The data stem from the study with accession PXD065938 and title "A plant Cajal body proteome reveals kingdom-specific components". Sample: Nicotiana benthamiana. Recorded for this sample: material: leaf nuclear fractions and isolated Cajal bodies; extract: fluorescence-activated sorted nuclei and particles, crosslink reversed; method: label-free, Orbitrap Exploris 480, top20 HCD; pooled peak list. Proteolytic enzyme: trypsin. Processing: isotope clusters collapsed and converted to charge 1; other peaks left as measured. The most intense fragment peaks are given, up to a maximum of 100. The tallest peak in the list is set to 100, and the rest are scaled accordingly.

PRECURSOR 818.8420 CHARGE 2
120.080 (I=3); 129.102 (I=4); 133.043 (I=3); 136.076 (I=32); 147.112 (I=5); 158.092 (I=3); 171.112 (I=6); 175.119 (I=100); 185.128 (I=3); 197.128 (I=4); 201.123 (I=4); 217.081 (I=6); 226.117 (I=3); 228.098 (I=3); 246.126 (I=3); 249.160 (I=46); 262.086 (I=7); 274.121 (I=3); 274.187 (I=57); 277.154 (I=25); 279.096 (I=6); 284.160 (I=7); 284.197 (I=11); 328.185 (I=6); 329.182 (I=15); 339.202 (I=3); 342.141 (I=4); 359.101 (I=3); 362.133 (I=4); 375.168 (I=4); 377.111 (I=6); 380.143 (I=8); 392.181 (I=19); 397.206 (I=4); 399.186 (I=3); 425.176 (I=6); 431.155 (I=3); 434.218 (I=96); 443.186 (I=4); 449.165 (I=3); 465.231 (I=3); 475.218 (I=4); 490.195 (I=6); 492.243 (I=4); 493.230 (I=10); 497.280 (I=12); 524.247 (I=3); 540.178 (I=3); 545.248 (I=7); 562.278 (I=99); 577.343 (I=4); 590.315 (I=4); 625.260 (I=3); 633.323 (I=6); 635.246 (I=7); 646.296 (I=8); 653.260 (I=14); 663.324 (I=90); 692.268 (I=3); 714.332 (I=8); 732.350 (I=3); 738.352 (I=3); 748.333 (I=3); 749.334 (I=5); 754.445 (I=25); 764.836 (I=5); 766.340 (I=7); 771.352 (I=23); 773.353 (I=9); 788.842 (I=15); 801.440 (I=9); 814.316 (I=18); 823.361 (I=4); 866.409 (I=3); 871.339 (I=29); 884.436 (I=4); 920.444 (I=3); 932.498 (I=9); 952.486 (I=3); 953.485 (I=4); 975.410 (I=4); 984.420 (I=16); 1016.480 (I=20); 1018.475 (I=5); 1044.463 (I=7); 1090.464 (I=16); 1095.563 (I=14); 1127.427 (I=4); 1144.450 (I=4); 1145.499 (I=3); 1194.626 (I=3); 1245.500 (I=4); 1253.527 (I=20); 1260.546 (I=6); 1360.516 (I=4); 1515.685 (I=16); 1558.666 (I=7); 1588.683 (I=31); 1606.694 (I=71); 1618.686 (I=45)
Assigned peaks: 175.12 = y1 +R, 274.19 = y2 +V, 434.22 = y3 +C(cam), 562.28 = y4 +Q, 663.32 = y5 +T, 814.32 = y6 +C(triox), 871.34 = y7 +G, 984.42 = y8 +I, 1144.45 = y9 +C(cam), 1245.50 = y10 +T, 1360.52 = y11 +D, 277.15 = b2 +IY, 392.18 = b3 +D, 493.23 = b4 +T, 653.26 = b5 +C(cam), 766.34 = b6 +I, 823.36 = b7 +G, 158.09 = y1-NH3, 545.25 = y4-NH3, 646.30 = y5-NH3, 1127.43 = y9-NH3, 475.22 = b4-H2O, 635.25 = b5-H2O, 748.33 = b6-H2O, 249.16 = a2, 465.23 = a4, 625.26 = a5, 738.35 = a6, 171.11 = internal IG, 217.08 = internal DT, 246.13 = internal C(cam)I-CO, 262.09 = internal TC(cam), 274.12 = internal C(cam)I, 279.10 = internal YD, 359.10 = internal DTC(cam)-H2O, 362.13 = internal YDT-H2O, 375.17 = internal TC(cam)I, 377.11 = internal DTC(cam), 380.14 = internal YDT, 490.20 = internal DTC(cam)I, 540.18 = internal YDTC(cam), 133.04 = C(cam) immonium, 136.08 = Y immonium
Best candidate: IYDTC(cam)IGC(triox)TQC(cam)VR [probable, 90%]
PTMs: carbamidomethylation on C5, trioxidation on C8 and carbamidomethylation on C11; Monoisotopic mass: 1635.6691 Da; Precursor error: +0.2 ppm; Bond coverage: 11 of 12; Protein: Photosystem I iron-sulfur center (psaC, Q3C1Q3); Observed mass: 1635.669 Da